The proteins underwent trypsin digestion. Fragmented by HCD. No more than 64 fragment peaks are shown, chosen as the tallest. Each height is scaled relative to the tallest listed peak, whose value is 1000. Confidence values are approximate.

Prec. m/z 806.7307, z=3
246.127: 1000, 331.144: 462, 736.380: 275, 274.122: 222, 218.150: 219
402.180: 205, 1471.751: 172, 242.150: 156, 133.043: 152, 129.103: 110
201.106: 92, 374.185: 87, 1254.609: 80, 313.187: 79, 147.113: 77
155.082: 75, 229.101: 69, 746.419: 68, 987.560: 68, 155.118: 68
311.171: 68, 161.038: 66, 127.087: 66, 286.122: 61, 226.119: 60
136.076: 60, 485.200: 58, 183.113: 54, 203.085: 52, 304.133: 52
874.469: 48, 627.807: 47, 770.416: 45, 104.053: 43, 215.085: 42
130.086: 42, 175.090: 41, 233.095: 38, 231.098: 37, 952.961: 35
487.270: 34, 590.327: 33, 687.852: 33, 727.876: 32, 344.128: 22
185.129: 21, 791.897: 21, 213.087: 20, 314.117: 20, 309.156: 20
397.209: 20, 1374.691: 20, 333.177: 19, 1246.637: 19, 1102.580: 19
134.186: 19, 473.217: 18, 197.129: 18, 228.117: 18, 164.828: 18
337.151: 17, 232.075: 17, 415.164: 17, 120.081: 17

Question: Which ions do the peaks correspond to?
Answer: 104.05 is imm. M; 127.09 is int(PG-CO); 129.10 is y(1)-H2O; 130.09 is y(1)-NH3; 133.04 is a(1); 147.11 is y(1); 155.08 is int(PG); 175.09 is int(AM-CO); 185.13 is int(AI); 203.09 is int(AM); 213.09 is int(TE-H2O); 215.09 is int(MT-H2O); 218.15 is y(2); 226.12 is int(PGA); 231.10 is int(TE); 233.10 is int(MT); 242.15 is int(LQ); 246.13 is a(2); 274.12 is b(2); 286.12 is int(AMT-H2O); 304.13 is int(AMT); 313.19 is int(GAIA); 331.14 is b(3); 333.18 is y(3); 374.19 is a(4); 402.18 is b(4); 485.20 is int(PGAGSD); 590.33 is y(5); 687.85 is y(14)++; 736.38 is y(15)++; 746.42 is y(7); 791.90 is y(16)-H2O++; 874.47 is y(8); 987.56 is y(9); 1102.58 is y(10); 1246.64 is y(12); 1374.69 is y(14); 1471.75 is y(15)

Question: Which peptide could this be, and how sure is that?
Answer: C(+57.02)IGAIAMTEPGAGSDLQGVRTN(+0.98)AK
Estimated probability: 99%

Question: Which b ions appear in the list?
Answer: b2, b3 and b4.

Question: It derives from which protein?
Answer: Long-chain specific acyl-CoA dehydrogenase, mitochondrial (Acadl, P51174), residues 166 to 189.

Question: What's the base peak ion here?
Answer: It is a(2) at m/z 246.127: the first 2 residues (CI), charge 1+, minus CO.

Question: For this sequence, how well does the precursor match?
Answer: The calculated m/z is 806.7299, so the error is +1.0 ppm.